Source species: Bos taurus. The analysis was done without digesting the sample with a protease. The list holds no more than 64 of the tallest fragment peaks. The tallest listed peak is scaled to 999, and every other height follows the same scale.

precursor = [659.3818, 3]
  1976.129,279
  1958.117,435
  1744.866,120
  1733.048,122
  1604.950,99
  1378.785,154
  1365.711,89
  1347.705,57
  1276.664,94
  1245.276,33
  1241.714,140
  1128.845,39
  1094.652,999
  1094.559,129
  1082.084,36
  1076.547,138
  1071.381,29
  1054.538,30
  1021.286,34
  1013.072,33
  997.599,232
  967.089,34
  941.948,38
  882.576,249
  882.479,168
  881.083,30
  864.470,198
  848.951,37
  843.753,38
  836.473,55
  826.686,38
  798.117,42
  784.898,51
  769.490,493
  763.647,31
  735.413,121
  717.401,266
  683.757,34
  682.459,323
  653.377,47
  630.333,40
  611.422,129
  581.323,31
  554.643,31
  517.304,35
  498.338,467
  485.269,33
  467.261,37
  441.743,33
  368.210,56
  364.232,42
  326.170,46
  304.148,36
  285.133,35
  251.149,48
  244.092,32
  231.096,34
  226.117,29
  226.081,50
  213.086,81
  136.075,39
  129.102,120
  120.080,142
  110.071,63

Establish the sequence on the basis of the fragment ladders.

Precursor m/z 659.3818, charge 3+, neutral mass 1975.124 Da.

With water plus a proton (19.018) as the starting point, the y ladder from the C-terminus reads:
y? 498.338: +479.320 = a gap, not read here
y? 611.422: +113.084 = L/I
y? 682.459: +71.037 = A
y? 769.490: +87.031 = S
y? 882.576: +113.086 = L/I
y? 997.599: +115.023 = D
y? 1094.652: +97.053 = P
y? 1241.714: +147.062 = F
y? 1378.785: +137.071 = H
y? 1604.950: +226.165 = tentatively L/I + L/I
y? 1733.048: +128.098 = K
MH+ - last y ion: 243.08 = a gap consistent with D + Q, or E + N, or G + W

b ions read from the N-terminal end; the starting point is a proton (1.007):
b2 244.092: +243.085 = a gap consistent with D + Q, or E + N, or G + W
b4 485.269: +241.177 = a gap consistent with K + L/I
b6 735.413: +250.144 = a gap consistent with H + L/I
b7 882.479: +147.066 = F
b9 1094.559: +212.080 = a gap consistent with D + P
b? 1365.711: +271.152 = a gap, not read here

The complement of y 1604.950 lies 113.08 from b 485.269: L/I
The complement of y 1378.785 lies 113.08 from b 485.269: L/I

Sequence with mass gaps: [243.085 Da]KLLHFPDLSAL[479.320 Da]. Any L could be I.

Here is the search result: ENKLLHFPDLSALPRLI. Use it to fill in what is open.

- EN: calculated 243.086, observed 243.085
- PRLI: calculated 479.322, observed 479.320
Whole peptide: calculated 1975.125 Da, measured 1975.124.

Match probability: 99%
Assignments: 110.071 -> immonium H; 120.080 -> immonium F; 213.086 -> int(PD); 226.081 -> b2-H2O+; 244.092 -> b2+; 251.149 -> int(LH); 285.133 -> int(HF); 326.170 -> int(PDL); 364.232 -> int(LLH); 368.210 -> b6++; 441.743 -> b7++; 467.261 -> b4-H2O+; 485.269 -> b4+; 498.338 -> y4+; 581.323 -> b5-NH3+; 611.422 -> y5+; 653.377 -> p-H2O+++; 682.459 -> y6+; 717.401 -> b6-H2O+; 735.413 -> b6+; 769.490 -> y7+; 864.470 -> b7-H2O+; 882.479 -> b7+; 882.576 -> y8+; 997.599 -> y9+; 1076.547 -> b9-H2O+; 1094.559 -> b9+; 1094.652 -> y10+; 1241.714 -> y11+; 1276.664 -> b11-H2O+; 1347.705 -> b12-H2O+; 1365.711 -> b12+; 1378.785 -> y12+; 1604.950 -> y14+; 1733.048 -> y15+; 1976.129 -> p+